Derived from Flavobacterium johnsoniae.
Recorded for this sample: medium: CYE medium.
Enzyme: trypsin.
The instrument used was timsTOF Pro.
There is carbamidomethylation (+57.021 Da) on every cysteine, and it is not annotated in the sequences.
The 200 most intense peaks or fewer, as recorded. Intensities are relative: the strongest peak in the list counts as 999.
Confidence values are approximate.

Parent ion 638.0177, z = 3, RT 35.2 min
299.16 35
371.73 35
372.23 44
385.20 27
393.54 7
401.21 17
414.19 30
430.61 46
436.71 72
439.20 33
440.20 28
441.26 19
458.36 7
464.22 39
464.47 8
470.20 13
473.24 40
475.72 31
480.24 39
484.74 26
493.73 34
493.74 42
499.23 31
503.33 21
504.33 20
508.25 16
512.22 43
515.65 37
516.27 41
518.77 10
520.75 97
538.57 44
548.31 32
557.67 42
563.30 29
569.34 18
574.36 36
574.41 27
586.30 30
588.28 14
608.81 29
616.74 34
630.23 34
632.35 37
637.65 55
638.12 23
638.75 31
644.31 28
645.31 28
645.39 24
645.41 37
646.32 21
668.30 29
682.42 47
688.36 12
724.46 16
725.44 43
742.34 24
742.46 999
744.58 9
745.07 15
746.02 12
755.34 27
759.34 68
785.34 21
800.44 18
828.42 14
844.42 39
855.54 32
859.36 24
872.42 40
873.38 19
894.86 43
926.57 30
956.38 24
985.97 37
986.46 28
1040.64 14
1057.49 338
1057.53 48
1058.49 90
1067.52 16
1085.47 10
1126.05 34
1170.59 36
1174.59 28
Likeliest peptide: GRGNTGTDLNAIPAASIKR - very high, 99%
Formula: C79H138N28O27 | Theoretical neutral mass: 1911.0286 Da | Cleavages seen: 10 of 18 | Source protein: Iron complex outermembrane recepter protein (SAMN05444388_105210, A0A1M5P2F0) | Organism: Flavobacterium johnsoniae | Observed mass: 1911.031 Da
Fragment annotation: 742.46 = y7; 1057.49 = b11; 520.75 = b11-NH3++; 1058.49 = b11 iso1; 436.71 = b9++; 759.34 = b8; 725.44 = y7-NH3; 493.74 = b10++; 872.42 = b9; 844.42 = a9; 632.35 = parent-NH3+++; 645.41 = y6; 1170.59 = b12; 574.36 = y5; 371.73 = y7++; 855.54 = y8; 926.57 = y9; 986.46 = b10; 644.31 = b7; 385.20 = b4; 503.33 = y4; 724.46 = y7-H2O; 1040.64 = y10